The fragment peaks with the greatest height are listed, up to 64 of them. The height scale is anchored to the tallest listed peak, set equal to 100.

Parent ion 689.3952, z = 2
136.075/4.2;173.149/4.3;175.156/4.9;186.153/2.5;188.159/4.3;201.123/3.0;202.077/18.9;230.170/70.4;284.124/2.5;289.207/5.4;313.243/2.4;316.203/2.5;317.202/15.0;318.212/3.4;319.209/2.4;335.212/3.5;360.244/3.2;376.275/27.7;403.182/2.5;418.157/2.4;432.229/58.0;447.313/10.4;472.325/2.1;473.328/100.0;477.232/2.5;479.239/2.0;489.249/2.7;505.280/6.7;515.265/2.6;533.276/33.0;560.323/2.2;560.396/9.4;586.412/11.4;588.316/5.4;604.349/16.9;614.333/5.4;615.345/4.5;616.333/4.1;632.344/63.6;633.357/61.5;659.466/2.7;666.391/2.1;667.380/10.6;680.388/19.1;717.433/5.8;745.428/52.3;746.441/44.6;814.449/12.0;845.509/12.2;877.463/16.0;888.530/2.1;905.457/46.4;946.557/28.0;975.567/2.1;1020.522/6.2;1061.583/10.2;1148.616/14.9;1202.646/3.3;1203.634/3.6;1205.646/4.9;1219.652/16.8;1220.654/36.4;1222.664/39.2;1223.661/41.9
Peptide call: (+229.16)-SDTVLC(+57.02)PK(+229.16) [0.50]; (+229.16)-SDTVIC(+57.02)PK(+229.16) [0.50]
I/L variants: identical fragment masses.
Measured neutral mass: 1376.776 Da
Peak identities under the best match: 473.328 y2+, 230.170 cleaved tag, 632.344 b4+, 633.357 y3+, 432.229 b2+, 745.428 b5+, 905.457 b6+, 746.441 y4+, 533.276 b3+, 946.557 y6+, 376.275 y1+, 680.388 prec-H2O++, 604.349 a4+, 877.463 a6+, 317.202 b1+, 845.509 y5+, 1061.583 y7+, 505.280 a3+, 717.433 a5+, 614.333 b4-H2O+, 289.207 a1+, 615.345 y3-H2O+, 616.333 y3-NH3+, 201.123 internal-TV, 515.265 b3-H2O+

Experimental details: Sampled organism(s): Chryseobacterium sp. P567. Conditions of this sample: strain: WX1; material: cells; time: 24 h; medium: doxycycline degradation medium. The digest was prepared with trypsin. For these measurements the instrument was Orbitrap Exploris 480 and fragmentation was done by HCD.